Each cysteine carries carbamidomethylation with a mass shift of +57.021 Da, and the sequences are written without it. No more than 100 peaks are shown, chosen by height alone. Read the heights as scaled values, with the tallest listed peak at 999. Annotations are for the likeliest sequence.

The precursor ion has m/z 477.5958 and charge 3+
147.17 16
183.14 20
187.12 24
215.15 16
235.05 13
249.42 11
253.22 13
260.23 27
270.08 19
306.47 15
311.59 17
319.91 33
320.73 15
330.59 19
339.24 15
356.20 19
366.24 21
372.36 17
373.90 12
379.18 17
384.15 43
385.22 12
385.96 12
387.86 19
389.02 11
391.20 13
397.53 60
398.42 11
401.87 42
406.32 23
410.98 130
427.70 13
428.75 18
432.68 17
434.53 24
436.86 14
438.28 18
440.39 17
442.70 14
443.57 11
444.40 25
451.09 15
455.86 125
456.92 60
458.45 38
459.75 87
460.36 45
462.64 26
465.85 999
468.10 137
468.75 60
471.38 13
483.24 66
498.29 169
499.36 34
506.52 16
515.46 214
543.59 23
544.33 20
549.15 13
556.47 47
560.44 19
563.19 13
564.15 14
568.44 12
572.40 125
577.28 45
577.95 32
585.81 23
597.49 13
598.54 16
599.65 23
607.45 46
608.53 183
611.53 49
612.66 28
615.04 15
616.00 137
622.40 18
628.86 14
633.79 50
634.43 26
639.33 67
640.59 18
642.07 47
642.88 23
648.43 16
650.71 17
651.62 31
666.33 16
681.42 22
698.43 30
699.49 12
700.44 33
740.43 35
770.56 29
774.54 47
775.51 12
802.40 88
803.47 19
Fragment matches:
y4+	498.29
y5+ +L	611.53
y6+ +Y	774.54
y7++ +R	465.85
y8++ +V	515.46
y9++ +N	572.40
y10++ +S	616.00
y11++ +A	651.62
b7++	410.98
b7-H2O+	802.40
y4+ 13C	499.36
y6+ 13C	775.51
b7-H2O+ 13C	803.47
Rank 1: EASNVRYLTHIK, 99%
Mods: none; Calculated mass: 1429.7678 Da; Mass error: -1.5 ppm; Matched intensity: 45%; Bonds covered: 8 of 11; Taxon: Bacillus subtilis; Residues whose order the peaks leave open: T9-K12

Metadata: Material from Bacillus subtilis subsp. subtilis str. 168 was analysed. Experimental condition: strain: 168 trp+; material: cells (intracellular proteins); extract: Lys-C digest; method: LTQ Orbitrap Elite, CID. The fragmentation method was CID. Fragment tolerance: 0.5 m/z.